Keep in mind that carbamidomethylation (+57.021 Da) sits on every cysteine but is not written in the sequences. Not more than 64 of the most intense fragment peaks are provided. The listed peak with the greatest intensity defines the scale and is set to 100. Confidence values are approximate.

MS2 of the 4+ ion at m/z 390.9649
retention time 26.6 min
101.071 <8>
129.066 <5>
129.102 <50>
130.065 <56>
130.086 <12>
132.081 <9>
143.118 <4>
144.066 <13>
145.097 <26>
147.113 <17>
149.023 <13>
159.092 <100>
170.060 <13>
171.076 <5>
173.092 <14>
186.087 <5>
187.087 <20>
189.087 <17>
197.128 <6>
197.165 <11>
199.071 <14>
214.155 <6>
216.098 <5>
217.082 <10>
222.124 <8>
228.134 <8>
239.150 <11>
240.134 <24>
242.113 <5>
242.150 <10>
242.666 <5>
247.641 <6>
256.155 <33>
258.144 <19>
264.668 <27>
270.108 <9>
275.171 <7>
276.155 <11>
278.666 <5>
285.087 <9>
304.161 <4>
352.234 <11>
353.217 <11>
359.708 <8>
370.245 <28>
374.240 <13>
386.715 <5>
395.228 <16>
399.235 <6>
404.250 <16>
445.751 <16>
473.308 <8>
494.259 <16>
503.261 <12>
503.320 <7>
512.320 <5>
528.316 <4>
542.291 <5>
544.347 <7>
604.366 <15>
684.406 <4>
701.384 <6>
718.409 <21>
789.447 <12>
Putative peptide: KQLWDTANTVKEK [99%]
Chemical formula: C69H113N19O22 | Calculated mass: 1559.8308 Da | Cleavages seen: 10 of 12 | Protein: Glycogen [starch] synthase, muscle (GYS1, P13807) | Position in protein: 387-399 | Species: Homo sapiens
Identified fragments: 147.11 is y1, 276.16 is y2, 404.25 is y3, 503.32 is y4, 604.37 is y5, 718.41 is y6, 359.71 is y6^2, 789.45 is y7, 395.23 is y7^2, 445.75 is y8^2, 503.26 is y9^2, 370.25 is b3, 278.67 is b4^2, 129.10 is y1-H2O, 130.09 is y1-NH3, 258.14 is y2-H2O, 701.38 is y6-NH3, 494.26 is y9-H2O^2, 239.15 is b2-H2O, 240.13 is b2-NH3, 352.23 is b3-H2O, 353.22 is b3-NH3, 145.10 is int(TA-CO), 173.09 is int(TA), 186.09 is int(AN), 189.09 is int(DT-CO), 199.07 is int(DT-H2O), 214.16 is int(QL-CO), 216.10 is int(NT), 217.08 is int(DT), 242.15 is int(QL), 101.07 is immonium Q, 159.09 is immonium W

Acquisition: The sample was prepared from Homo sapiens. Conditions of this sample: strain: HEK293T; medium: DMEM with 10% fetal calf serum and 2 mM glutamine; method: Q Exactive, HCD, label-free. Proteins were subjected to digestion with trypsin. The technique used to fragment the peptides was HCD.